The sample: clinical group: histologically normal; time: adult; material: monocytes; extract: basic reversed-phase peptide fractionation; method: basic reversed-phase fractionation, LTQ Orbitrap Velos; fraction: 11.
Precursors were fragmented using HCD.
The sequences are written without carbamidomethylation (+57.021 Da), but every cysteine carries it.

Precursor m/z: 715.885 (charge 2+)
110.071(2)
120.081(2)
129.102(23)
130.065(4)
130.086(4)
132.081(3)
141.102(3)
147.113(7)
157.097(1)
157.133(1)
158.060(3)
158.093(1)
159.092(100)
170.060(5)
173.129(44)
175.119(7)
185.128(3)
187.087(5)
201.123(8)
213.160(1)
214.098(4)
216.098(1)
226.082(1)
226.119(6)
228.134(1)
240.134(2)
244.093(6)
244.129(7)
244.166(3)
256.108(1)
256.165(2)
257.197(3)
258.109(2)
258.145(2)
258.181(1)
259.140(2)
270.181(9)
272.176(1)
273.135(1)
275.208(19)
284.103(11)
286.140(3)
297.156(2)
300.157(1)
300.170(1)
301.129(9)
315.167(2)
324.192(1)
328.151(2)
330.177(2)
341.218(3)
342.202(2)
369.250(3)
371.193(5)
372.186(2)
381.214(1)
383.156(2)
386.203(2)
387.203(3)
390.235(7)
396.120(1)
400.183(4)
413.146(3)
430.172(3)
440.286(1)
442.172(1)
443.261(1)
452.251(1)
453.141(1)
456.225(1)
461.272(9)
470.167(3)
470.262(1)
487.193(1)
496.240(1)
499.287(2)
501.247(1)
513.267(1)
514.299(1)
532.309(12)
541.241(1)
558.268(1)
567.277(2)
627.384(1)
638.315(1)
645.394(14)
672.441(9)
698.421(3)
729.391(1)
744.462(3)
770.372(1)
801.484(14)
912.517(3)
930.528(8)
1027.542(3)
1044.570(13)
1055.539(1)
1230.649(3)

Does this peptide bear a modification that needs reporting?
Negative.

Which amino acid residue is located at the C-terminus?
K (lysine).

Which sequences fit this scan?
SLWNEGVLAADKK
Assignment confidence: 0.99

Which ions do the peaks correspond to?
ion	m/z
y1-H2O	129.102
y1-NH3	130.086
y1	147.113
int(GV)	157.097
int(LA-CO)	157.133
immonium W	159.092
a2	173.129
int(LA)	185.128
b2	201.123
int(VL)	213.160
int(NE-CO)	216.098
int(NE-H2O)	226.082
int(NE)	244.093
int(DK)	244.129
int(LAA)	256.165
y2-H2O	257.197
int(AAD)	258.109
y2-NH3	258.181
int(GVL)	270.181
int(LW-CO)	272.176
int(WN-CO)	273.135
y2	275.208
int(EGV)	286.140
int(LW)	300.170
int(WN)	301.129
int(ADK)	315.167
int(GVLA)	341.218
int(LAAD)	371.193
int(AADK)	386.203
b3	387.203
y3	390.235
int(NEGV)	400.183
int(WNE)	430.172
y4-H2O	443.261
y4	461.272
int(WNEG)	487.193
b4	501.247
y5-H2O	514.299
y5	532.309
y6-H2O	627.384
y6	645.394
y7	744.462
y8	801.484
y9-H2O	912.517
y9	930.528
y10-NH3	1027.542
y10	1044.570
y11	1230.649

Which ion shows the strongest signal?
The signal at m/z 159.092 corresponds to immonium W, namely the immonium ion of tryptophan.

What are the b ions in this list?
b2, b3 and b4.